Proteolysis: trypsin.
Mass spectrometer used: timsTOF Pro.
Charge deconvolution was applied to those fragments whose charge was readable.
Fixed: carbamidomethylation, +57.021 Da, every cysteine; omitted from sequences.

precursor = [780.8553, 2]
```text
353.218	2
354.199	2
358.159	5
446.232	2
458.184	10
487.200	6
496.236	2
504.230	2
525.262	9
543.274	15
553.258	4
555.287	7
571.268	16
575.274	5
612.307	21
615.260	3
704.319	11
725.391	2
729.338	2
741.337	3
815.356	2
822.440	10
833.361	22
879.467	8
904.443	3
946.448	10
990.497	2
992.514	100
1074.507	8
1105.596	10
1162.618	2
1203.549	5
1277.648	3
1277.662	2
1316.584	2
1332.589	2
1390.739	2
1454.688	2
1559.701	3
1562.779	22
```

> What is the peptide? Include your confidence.
DLEEQLEEEEAAR, probability 99%

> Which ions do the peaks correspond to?
y4 446.23
y5 575.27
y6 704.32
y7 833.36
y8 946.45
y9 1074.51
y10 1203.55
y11 1332.59
b3 358.16
b4 487.20
b5 615.26
y7-H2O 815.36

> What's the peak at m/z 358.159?
At m/z 358.159: b3, corresponding to the first 3 residues (DLE), charge 1+.

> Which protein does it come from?
Myosin-11 (Myh11, O08638), residues 954 to 966.